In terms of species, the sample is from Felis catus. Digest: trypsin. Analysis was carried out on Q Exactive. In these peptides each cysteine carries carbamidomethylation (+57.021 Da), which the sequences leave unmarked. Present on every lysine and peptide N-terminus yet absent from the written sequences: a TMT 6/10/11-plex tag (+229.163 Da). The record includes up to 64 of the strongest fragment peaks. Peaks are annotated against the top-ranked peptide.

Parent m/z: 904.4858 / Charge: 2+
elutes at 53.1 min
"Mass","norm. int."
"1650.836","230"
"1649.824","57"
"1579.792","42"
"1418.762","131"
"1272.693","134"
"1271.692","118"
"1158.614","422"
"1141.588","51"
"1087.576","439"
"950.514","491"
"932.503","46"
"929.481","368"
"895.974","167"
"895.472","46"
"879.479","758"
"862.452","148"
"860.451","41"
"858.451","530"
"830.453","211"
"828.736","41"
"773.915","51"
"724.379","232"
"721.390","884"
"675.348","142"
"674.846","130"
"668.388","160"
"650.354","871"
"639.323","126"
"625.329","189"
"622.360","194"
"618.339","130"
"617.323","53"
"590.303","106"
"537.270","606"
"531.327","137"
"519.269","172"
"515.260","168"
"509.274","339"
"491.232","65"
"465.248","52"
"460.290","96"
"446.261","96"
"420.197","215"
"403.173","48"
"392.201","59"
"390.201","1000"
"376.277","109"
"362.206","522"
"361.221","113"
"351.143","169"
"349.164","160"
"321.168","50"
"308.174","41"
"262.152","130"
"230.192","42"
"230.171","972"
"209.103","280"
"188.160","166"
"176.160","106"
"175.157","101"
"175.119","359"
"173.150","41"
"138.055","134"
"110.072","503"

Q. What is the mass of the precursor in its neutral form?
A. 1806.957 Da, calculated as (m/z − 1.00728) × 2.

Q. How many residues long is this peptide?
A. Number of residues: 14.

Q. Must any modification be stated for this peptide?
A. Nope.

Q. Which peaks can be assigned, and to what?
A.
175.12 → y1+
262.15 → y2+
361.22 → y3+
460.29 → y4+
531.33 → y5+
668.39 → y6+
879.48 → y8+
950.51 → y9+
1087.58 → y10+
1158.61 → y11+
1271.69 → y12+
1418.76 → y13+
390.20 → b1+
537.27 → b2+
650.35 → b3+
721.39 → b4+
858.45 → b5+
929.48 → b6+
639.32 → b9++
674.85 → b10++
724.38 → b11++
773.92 → b12++
862.45 → y8-NH3+
932.50 → y9-H2O+
1141.59 → y11-NH3+
362.21 → a1+
509.27 → a2+
622.36 → a3+
830.45 → a5+
895.47 → p-H2O++
895.97 → p-NH3++
209.10 → internal AH
308.17 → internal HAV
349.16 → internal PNH
420.20 → internal HAPN
519.27 → internal PNHAV
618.34 → internal PNHAVV
110.07 → imm. H
230.17 → cleaved tag
675.35 → b10++ 13C
1272.69 → y12+ 13C

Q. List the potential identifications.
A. CFLAHAPNHAVVSR (confident)

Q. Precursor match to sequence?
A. Theoretical m/z 904.4830; mass error +3.1 ppm.

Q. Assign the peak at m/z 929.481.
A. Peak at m/z 929.481, assigned b6+: the first 6 residues (CFLAHA), charge 1+.

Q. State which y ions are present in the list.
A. y1, y2, y3, y4, y5, y6, y8, y9, y10, y11, y12 and y13.

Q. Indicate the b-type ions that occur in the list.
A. b1, b2, b3, b4, b5, b6, b9, b10, b11 and b12.